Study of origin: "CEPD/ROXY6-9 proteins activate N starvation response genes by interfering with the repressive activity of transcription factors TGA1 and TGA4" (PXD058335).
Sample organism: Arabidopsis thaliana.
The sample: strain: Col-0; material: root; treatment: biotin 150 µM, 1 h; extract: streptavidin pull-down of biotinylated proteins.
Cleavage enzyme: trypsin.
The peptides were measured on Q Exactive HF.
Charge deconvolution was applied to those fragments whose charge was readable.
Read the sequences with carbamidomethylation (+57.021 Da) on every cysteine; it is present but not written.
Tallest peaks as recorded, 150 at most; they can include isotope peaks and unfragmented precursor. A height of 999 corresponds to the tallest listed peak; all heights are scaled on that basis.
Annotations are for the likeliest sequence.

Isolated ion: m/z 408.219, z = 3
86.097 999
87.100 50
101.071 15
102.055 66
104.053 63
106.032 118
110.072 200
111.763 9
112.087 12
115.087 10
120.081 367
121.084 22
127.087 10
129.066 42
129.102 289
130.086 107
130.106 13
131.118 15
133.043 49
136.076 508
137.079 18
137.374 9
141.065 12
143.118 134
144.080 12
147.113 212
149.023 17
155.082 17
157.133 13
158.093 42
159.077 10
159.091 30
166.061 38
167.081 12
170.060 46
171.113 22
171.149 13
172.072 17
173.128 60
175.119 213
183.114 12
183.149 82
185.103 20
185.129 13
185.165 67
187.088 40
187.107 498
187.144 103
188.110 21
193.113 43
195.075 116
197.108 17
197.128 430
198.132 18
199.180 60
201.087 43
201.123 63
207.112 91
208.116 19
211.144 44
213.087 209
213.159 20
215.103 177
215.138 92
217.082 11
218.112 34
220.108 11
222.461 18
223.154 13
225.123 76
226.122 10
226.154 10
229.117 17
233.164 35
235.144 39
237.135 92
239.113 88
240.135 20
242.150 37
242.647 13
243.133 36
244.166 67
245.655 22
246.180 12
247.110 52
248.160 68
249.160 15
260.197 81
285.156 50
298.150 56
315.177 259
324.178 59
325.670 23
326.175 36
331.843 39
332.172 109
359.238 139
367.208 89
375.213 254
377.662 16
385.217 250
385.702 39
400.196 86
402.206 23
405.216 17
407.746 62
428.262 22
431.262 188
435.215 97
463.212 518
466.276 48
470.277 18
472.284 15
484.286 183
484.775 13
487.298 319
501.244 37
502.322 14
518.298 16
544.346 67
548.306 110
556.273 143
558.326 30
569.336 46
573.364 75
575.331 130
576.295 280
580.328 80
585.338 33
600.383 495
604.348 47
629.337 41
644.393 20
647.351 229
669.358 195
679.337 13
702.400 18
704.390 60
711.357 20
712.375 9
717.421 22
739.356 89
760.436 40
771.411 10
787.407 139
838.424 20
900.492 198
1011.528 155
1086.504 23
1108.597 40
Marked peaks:
- y1, 147.11
- y2, 248.16
- y3, 385.22
- y3++, 193.11
- y4, 484.29
- y4++, 242.65
- y5, 647.35
- y5++, 324.18
- y6, 760.44
- b1, 185.10
- b2, 332.17
- b3, 463.21
- b4, 576.30
- b5, 739.36
- b6, 838.42
- y1-H2O, 129.10
- y1-NH3, 130.09
- y3-H2O, 367.21
- y4-H2O, 466.28
- y5-H2O, 629.34
- y5-H2O++, 315.18
- a3, 435.22
- int(YVH), 400.20
- int(YVHT), 501.24
- imm L/I, 86.10
- imm M, 104.05
- imm H, 110.07
- imm R-NH3, 112.09
- imm F, 120.08
- imm Y, 136.08
- imm L/I isotope, 87.10
- imm F isotope, 121.08
- y1-H2O isotope, 130.11
- imm Y isotope, 137.08
- y2 isotope, 249.16
Call: (+27.99)-RFMIYVHTK
Assignment confidence: likely, 80%
Observed mass: 1221.635 Da